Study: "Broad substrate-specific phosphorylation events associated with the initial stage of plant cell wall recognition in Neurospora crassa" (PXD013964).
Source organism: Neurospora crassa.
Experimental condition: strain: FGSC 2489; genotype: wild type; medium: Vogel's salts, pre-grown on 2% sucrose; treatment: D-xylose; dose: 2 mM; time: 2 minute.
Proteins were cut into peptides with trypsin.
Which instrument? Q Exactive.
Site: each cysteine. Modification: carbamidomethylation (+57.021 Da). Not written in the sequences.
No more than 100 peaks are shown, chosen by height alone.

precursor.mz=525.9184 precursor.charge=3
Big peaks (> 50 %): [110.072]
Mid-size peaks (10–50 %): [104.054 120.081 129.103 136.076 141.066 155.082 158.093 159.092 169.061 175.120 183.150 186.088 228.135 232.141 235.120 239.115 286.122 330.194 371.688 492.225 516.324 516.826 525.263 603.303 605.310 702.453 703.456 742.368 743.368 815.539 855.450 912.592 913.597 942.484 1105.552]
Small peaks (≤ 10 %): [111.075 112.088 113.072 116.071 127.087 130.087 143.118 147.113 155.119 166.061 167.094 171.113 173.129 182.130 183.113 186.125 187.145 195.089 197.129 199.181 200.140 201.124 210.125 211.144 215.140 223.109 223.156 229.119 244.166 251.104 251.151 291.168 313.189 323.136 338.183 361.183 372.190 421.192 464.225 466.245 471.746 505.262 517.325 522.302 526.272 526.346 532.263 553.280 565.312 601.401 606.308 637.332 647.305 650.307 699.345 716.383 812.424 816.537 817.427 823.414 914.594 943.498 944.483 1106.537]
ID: ANPGMYSIHLMEGR [high]
Modifications: none; Elemental formula: C67H106N20O20S2; Monoisotopic mass: 1574.7334 Da; Share of listed intensity explained: 51%; Bonds covered: 11 of 13; Residues the ladder does not order: A1-N2, G4-M5
Ions assigned: 104.054 [immonium M], 110.072 [immonium H], 111.075 [immonium H M+1], 112.088 [immonium R-NH3], 127.087 [int PG-CO], 136.076 [immonium Y], 155.082 [int PG], 158.093 [a2], 169.061 [b2-NH3], 173.129 [int SI-CO], 175.120 [y1], 183.113 [int SI-H2O], 186.088 [b2], 201.124 [int SI], 223.109 [int YS-CO], 223.156 [int IH-CO], 232.141 [y2], 251.104 [int YS], 251.151 [int IH], 286.122 [int PGM], 323.136 [b4-NH3], 338.183 [int SIH], 361.183 [y3], 371.688 [y6^2], 372.190 [y6^2 M+1], 464.225 [y12^3], 471.746 [y8^2], 492.225 [y4], 553.280 [y9^2], 605.310 [y5], 606.308 [y5 M+1], 647.305 [y11^2], 742.368 [y6], 743.368 [y6 M+1], 855.450 [y7], 942.484 [y8], 1105.552 [y9]